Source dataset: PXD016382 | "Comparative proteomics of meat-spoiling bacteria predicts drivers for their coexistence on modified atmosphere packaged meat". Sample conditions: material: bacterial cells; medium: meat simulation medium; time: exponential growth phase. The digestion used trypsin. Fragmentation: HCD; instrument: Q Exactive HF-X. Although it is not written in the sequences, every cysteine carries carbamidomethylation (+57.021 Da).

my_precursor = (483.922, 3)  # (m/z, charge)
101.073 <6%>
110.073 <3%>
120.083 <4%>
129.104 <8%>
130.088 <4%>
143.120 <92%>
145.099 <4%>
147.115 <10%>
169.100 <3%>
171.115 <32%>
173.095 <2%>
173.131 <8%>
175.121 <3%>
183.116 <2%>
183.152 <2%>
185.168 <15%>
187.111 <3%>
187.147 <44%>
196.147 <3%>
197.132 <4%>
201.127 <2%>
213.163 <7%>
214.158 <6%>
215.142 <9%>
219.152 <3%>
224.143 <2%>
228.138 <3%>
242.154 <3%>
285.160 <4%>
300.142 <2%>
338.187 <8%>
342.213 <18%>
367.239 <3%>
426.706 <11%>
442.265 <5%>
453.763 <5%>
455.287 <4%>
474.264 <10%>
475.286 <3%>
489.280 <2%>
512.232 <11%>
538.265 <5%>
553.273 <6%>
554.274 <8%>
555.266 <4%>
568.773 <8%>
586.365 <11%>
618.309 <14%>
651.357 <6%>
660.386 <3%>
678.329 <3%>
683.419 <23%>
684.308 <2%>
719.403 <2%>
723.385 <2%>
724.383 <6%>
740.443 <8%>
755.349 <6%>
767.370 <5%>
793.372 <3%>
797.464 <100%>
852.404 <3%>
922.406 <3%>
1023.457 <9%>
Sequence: TIVLTEDKQCDK (very high)
Modifications: only the fixed ones; Elemental formula: C60H104N16O23S; Monoisotopic mass: 1448.7181 Da; Backbone bonds with an ion: 6 of 11; Organism: Brochothrix thermosphacta; Measured neutral mass: 1448.744 Da; Termini: one end was not made by the enzyme; Order not fixed by the main ion series: T1-I2, E6-D7, K8-D11
Assignments:
101.073 <6%> [imm(Q)]
110.073 <3%> [unassigned]
120.083 <4%> [unassigned]
129.104 <8%> [y1-H2O]
130.088 <4%> [y1-NH3]
143.120 <92%> [unassigned]
145.099 <4%> [unassigned]
147.115 <10%> [y1]
169.100 <3%> [unassigned]
171.115 <32%> [unassigned]
173.095 <2%> [unassigned]
173.131 <8%> [unassigned]
175.121 <3%> [unassigned]
183.116 <2%> [unassigned]
183.152 <2%> [unassigned]
185.168 <15%> [unassigned]
187.111 <3%> [unassigned]
187.147 <44%> [a2]
196.147 <3%> [unassigned]
197.132 <4%> [b2-H2O]
201.127 <2%> [unassigned]
213.163 <7%> [unassigned]
214.158 <6%> [unassigned]
215.142 <9%> [b2]
219.152 <3%> [unassigned]
224.143 <2%> [unassigned]
228.138 <3%> [unassigned]
242.154 <3%> [unassigned]
285.160 <4%> [unassigned]
300.142 <2%> [unassigned]
338.187 <8%> [unassigned]
342.213 <18%> [unassigned]
367.239 <3%> [unassigned]
426.706 <11%> [unassigned]
442.265 <5%> [unassigned]
453.763 <5%> [unassigned]
455.287 <4%> [unassigned]
474.264 <10%> [unassigned]
475.286 <3%> [unassigned]
489.280 <2%> [unassigned]
512.232 <11%> [y8++]
538.265 <5%> [unassigned]
553.273 <6%> [unassigned]
554.274 <8%> [unassigned]
555.266 <4%> [unassigned]
568.773 <8%> [y9++]
586.365 <11%> [unassigned]
618.309 <14%> [y10++]
651.357 <6%> [unassigned]
660.386 <3%> [unassigned]
678.329 <3%> [y5]
683.419 <23%> [unassigned]
684.308 <2%> [unassigned]
719.403 <2%> [unassigned]
723.385 <2%> [unassigned]
724.383 <6%> [unassigned]
740.443 <8%> [unassigned]
755.349 <6%> [unassigned]
767.370 <5%> [unassigned]
793.372 <3%> [unassigned]
797.464 <100%> [unassigned]
852.404 <3%> [unassigned]
922.406 <3%> [y7]
1023.457 <9%> [y8]